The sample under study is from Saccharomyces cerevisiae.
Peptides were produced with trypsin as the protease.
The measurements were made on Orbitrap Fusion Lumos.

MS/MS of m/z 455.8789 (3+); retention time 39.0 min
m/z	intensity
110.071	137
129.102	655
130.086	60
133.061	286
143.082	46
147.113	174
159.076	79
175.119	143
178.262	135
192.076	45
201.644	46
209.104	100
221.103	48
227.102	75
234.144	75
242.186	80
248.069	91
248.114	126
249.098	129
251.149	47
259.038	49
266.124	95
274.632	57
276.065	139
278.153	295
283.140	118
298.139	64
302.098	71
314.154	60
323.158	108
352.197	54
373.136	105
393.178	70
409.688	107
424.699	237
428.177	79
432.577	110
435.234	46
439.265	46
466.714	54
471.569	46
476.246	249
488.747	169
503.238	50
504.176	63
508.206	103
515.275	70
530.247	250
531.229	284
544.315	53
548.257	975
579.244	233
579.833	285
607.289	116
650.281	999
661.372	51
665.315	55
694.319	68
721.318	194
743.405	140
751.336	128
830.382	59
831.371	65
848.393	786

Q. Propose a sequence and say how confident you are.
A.
1. QHPANPAAADDMK (firm)

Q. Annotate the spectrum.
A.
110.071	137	Imm-H
129.102	655	y1-18
130.086	60	y1-17
133.061	286	none
143.082	46	internal-AA
147.113	174	y1
159.076	79	none
175.119	143	none
178.262	135	none
192.076	45	none
201.644	46	none
209.104	100	none
221.103	48	none
227.102	75	none
234.144	75	none
242.186	80	none
248.069	91	none
248.114	126	b2-18
249.098	129	b2-17
251.149	47	none
259.038	49	none
266.124	95	b2
274.632	57	b5^2
276.065	139	none
278.153	295	y2
283.140	118	internal-PAN
298.139	64	none
302.098	71	internal-ADD
314.154	60	b6-18^2
323.158	108	b6^2
352.197	54	none
373.136	105	internal-AADD
393.178	70	y3
409.688	107	y8^2
424.699	237	none
428.177	79	none
432.577	110	none
435.234	46	none
439.265	46	none
466.714	54	y9^2
471.569	46	none
476.246	249	none
488.747	169	none
503.238	50	none
504.176	63	none
508.206	103	y4
515.275	70	none
530.247	250	b5-18
531.229	284	b5-17
544.315	53	none
548.257	975	b5
579.244	233	y5
579.833	285	none
607.289	116	none
650.281	999	y6
661.372	51	none
665.315	55	none
694.319	68	none
721.318	194	y7
743.405	140	none
751.336	128	none
830.382	59	none
831.371	65	none
848.393	786	none
Further peaks fit a co-eluting peptide: DC(+57.02)IKPGSMNQSK [z=3] - y2 234.144, b2 276.065, y4 476.246, y5 607.289, y6 694.319, y7 751.336, y8 848.393